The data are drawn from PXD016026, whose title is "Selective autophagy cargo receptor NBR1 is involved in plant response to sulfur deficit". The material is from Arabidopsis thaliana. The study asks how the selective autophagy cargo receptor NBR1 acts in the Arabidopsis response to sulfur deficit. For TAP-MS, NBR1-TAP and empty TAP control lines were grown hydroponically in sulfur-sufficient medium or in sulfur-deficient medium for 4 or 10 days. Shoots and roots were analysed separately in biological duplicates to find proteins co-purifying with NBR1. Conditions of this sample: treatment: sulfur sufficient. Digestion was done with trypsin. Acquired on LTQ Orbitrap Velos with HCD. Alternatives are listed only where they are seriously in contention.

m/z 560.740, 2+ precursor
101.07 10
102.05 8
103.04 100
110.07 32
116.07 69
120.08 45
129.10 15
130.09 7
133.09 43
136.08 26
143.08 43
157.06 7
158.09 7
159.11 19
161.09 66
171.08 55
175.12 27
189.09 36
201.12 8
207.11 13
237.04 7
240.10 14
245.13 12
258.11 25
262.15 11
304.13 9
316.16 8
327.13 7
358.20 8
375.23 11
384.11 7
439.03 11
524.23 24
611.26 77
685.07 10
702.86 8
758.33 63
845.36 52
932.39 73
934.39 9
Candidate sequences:
1) STSSFSC[+45.9877]LSR [0.99]
Molecular formula: C44H73N13O17S2; Intensity explained: 57%; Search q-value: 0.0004; From protein: Keratin, type II cytoskeletal 2 epidermal (KRT2, P35908); Location: 36-45
Fragment ions:
101.07 10 none
102.05 8 none
103.04 100 none
110.07 32 none
116.07 69 none
120.08 45 imm(F)
129.10 15 none
130.09 7 none
133.09 43 none
136.08 26 none
143.08 43 none
157.06 7 none
158.09 7 y1-17
159.11 19 none
161.09 66 a2
171.08 55 b2-18
175.12 27 y1
189.09 36 b2
201.12 8 internal-LS
207.11 13 none
237.04 7 internal-SC[+45.9877]
240.10 14 none
245.13 12 y2-17
258.11 25 b3-18
262.15 11 y2
304.13 9 none
316.16 8 none
327.13 7 none
358.20 8 y3-17
375.23 11 y3
384.11 7 internal-FSC[+45.9877]
439.03 11 none
524.23 24 y4
611.26 77 y5
685.07 10 none
702.86 8 none
758.33 63 y6
845.36 52 y7
932.39 73 y8
934.39 9 none